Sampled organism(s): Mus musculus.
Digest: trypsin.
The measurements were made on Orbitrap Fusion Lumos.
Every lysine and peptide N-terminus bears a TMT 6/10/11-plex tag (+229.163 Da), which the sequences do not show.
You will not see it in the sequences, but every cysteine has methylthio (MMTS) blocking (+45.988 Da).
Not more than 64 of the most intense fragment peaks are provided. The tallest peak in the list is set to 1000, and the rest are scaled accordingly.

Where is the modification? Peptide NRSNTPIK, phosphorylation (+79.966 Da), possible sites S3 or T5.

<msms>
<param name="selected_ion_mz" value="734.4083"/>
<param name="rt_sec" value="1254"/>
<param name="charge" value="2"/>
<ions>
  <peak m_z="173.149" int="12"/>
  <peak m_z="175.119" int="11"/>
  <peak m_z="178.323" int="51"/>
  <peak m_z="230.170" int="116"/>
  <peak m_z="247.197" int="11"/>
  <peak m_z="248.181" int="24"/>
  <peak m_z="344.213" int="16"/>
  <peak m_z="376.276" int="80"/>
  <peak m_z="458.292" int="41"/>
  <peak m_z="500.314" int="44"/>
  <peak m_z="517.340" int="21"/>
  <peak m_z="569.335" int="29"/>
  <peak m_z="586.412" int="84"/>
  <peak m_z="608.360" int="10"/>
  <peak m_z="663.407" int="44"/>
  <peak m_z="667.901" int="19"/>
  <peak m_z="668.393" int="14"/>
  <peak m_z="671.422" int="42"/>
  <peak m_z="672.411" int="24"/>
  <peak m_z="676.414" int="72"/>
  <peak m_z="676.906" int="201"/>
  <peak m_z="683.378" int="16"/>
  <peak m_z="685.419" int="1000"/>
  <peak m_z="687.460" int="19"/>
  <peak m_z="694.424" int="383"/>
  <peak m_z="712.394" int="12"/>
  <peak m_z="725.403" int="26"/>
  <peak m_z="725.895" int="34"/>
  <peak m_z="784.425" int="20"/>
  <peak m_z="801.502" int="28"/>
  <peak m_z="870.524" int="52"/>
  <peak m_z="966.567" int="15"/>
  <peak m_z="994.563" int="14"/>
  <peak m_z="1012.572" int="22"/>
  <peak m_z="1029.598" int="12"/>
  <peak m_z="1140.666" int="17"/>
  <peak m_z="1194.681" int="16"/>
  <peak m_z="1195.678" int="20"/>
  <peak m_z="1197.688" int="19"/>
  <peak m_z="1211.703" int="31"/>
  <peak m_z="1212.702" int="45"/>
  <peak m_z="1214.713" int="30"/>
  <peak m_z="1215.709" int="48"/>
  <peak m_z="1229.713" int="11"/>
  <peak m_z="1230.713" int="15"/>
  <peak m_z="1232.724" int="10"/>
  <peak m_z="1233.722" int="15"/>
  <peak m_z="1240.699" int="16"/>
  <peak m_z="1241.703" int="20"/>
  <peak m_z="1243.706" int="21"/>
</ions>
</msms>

The modification resides on S3; written in full, NRS(+79.97)NTPIK. The evidence from y4 at 687.460 and y5 at 801.502 fits S3 and not T5.

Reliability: almost certain, 99%
Explained peaks:
376.276: y1 +K
586.412: y3 +PI
687.460: y4 +T
801.502: y5 +N
344.213: b1 +N
500.314: b2 +R
870.524: y6-H3PO4
569.335: b3-H3PO4
683.378: b4-H3PO4
784.425: b5-H3PO4
994.563: b7-H3PO4
685.419: prec-H3PO4^2
725.403: prec-H2O^2
725.895: prec-NH3^2
230.170: intact tag